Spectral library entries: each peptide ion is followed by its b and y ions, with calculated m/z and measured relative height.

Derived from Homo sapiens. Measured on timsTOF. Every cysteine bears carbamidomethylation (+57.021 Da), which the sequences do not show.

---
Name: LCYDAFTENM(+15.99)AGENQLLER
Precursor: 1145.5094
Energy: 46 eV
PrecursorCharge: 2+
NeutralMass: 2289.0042
mz_values: [304.1616, 417.2456, 530.3297, 552.2123, 623.2494, 658.3882, 770.3178, 772.4312, 871.3655, 901.4738, 958.4952, 1000.4081, 1029.5323, 1419.6533, 1520.7009, 1667.7694]
intensity_values: [100, 73, 76, 93, 51, 27, 30, 41, 68, 100, 78, 75, 53, 51, 28, 26]
assignment: ["y2", "y3", "y4", "b4", "b5", "y5", "b6", "y6", "b7", "y7", "y8", "b8", "y9", "y12", "y13", "y14"]

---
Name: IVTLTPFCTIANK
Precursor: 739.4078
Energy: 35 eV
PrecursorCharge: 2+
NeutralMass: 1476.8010
mz_values: [213.1598, 261.1557, 314.2074, 332.1928, 427.2915, 445.2769, 528.3392, 546.3246, 706.3552, 853.4236, 950.4764, 1051.5240, 1164.6082, 1217.6599, 1265.6559]
intensity_values: [30, 9, 20, 34, 19, 20, 54, 15, 16, 21, 100, 25, 21, 18, 26]
assignment: ["b2", "y2", "b3", "y3", "b4", "y4", "b5", "y5", "y6", "y7", "y8", "y9", "y10", "b11", "y11"]

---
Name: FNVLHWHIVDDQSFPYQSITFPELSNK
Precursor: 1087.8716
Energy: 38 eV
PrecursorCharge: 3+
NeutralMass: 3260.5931
mz_values: [348.1877, 361.1870, 461.2718, 474.2711, 573.8140, 611.3300, 687.3672, 688.8409, 752.8702, 762.3907, 796.3862, 834.4356, 835.9249, 869.9205, 879.4409, 934.4683, 935.4833, 943.4702, 999.9785, 1000.9836, 1048.5674, 1058.4971, 1064.0078, 1107.5238, 1108.0314, 1135.5994, 1146.6207, 1164.0658, 1164.5734, 1214.5897, 1233.1028, 1261.6477, 1263.6580, 1288.1239, 1326.1425, 1376.6746, 1457.7136, 1501.2296, 1504.7332, 1523.7740]
intensity_values: [20, 13, 48, 45, 31, 35, 100, 82, 30, 70, 40, 22, 41, 96, 36, 23, 34, 29, 53, 39, 15, 13, 51, 39, 75, 26, 33, 76, 21, 41, 38, 26, 19, 28, 21, 22, 31, 60, 29, 55]
assignment: ["y3", "b3", "y4", "b4", "b9^2+", "b5", "y6", "b11^2+", "b12^2+", "y13^2+", "b13^2+", "y7", "y14^2+", "b14^2+", "y15^2+", "b7", "y8", "y16^2+", "b16^2+", "y17^2+", "y9", "y18^2+", "b17^2+", "b18^2+", "y19^2+", "y10", "b9", "b19^2+", "y20^2+", "b20^2+", "y21^2+", "b10", "y11", "b21^2+", "y22^2+", "b11", "b24^2+", "b25^2+", "b12", "y13"]